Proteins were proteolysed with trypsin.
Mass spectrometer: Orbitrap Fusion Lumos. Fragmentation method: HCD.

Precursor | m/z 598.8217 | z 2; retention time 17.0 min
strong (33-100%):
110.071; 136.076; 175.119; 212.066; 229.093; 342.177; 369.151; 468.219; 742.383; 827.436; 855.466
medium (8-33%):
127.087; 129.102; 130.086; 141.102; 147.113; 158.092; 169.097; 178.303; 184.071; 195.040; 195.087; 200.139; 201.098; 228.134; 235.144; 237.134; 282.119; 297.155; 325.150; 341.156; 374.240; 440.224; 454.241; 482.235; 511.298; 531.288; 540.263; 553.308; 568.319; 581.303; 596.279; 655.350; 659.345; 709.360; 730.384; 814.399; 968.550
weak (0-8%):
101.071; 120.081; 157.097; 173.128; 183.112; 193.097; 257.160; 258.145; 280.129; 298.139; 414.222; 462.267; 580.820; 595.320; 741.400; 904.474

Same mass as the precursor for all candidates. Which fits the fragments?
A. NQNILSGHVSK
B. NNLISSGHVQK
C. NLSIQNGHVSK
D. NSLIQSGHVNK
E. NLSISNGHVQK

Option B, NNLISSGHVQK.

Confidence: almost certain
Peak identities:
| m/z | ion |
|---|---|
| 101.07 | Q immonium |
| 110.07 | H immonium |
| 129.10 | y1-18 |
| 130.09 | y1-17 |
| 147.11 | y1 |
| 201.10 | a2 |
| 212.07 | b2-17 |
| 229.09 | b2 |
| 257.16 | y2-18 |
| 258.15 | y2-17 |
| 282.12 | internal SGH |
| 325.15 | b3-17 |
| 342.18 | b3 |
| 369.15 | internal SSGH |
| 374.24 | y3 |
| 511.30 | y4 |
| 568.32 | y5 |
| 655.35 | y6 |
| 742.38 | y7 |
| 855.47 | y8 |
| 968.55 | y9 |